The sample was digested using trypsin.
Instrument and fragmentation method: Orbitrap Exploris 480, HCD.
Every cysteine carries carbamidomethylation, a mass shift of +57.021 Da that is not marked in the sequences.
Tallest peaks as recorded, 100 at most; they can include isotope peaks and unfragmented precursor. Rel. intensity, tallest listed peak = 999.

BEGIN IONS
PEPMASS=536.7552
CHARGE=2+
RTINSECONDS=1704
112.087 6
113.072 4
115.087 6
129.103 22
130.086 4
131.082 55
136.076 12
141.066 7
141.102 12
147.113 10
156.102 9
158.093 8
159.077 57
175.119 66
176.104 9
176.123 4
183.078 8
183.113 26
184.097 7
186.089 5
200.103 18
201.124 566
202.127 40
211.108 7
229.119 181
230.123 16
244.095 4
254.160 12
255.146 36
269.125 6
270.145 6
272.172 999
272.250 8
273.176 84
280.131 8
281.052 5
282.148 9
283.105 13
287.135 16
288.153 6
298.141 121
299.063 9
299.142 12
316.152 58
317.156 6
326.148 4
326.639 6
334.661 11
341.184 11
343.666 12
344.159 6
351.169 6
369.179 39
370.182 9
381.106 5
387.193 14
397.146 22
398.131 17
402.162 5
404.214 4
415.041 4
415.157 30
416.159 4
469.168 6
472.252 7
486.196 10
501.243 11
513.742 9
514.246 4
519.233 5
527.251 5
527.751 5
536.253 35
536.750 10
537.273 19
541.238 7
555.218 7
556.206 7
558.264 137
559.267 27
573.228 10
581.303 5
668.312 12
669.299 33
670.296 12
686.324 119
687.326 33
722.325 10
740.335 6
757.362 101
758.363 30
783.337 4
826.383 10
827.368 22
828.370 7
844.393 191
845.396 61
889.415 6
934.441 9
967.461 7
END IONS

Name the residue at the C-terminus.
Arginine [R].

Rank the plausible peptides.
1. DLSAQGNDPR (prob. 99%)

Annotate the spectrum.
272.172 is y2; 201.124 is a2; 844.393 is y8; 229.119 is b2; 558.264 is y5; 298.141 is b3-H2O; 757.362 is y7; 273.176 is y2 13C; 175.119 is y1; 845.396 is y8 13C; 316.152 is b3; 159.077 is int(SA); 131.082 is int(SA-CO); 202.127 is a2 13C; 369.179 is b4-H2O; 255.146 is y2-NH3; 669.299 is y6-NH3; 415.157 is int(QGND); 758.363 is y7 13C; 559.267 is y5 13C; 827.368 is y8-NH3; 200.103 is int(AQ); 287.135 is int(SAQ); 230.123 is b2 13C; 387.193 is b4; 254.160 is y2-H2O; 299.142 is b3-H2O 13C; 343.666 is y6++; 334.661 is y6-H2O++; 501.243 is y4; 826.383 is y8-H2O; 370.182 is b4-H2O 13C; 158.093 is y1-NH3; 211.108 is b2-H2O; 541.238 is y5-NH3; 828.370 is y8-NH3 13C; 141.066 is int(SA-H2O); 269.125 is int(SAQ-H2O); 317.156 is b3 13C; 740.335 is y7-NH3; 112.087 is imm R-NH3; 288.153 is a3; 344.159 is int(SAQG); 186.089 is int(QG); 176.123 is y1 13C; 416.159 is int(QGND) 13C